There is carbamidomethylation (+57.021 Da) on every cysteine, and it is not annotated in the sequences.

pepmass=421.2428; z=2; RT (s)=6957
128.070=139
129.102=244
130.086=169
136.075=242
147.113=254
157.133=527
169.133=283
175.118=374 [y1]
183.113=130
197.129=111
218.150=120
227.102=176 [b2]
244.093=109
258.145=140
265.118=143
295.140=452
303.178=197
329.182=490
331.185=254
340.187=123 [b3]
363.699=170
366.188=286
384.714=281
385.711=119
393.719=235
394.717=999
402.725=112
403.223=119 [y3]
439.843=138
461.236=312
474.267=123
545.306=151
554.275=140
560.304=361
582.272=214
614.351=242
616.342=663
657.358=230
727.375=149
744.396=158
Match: PELVLDR 0.55
Observed mass: 840.471 Da

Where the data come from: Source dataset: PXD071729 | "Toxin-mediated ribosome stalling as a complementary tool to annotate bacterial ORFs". The biological material was derived from Mycobacterium tuberculosis H37Rv. enzyme=trypsin. Data acquired on Orbitrap Eclipse.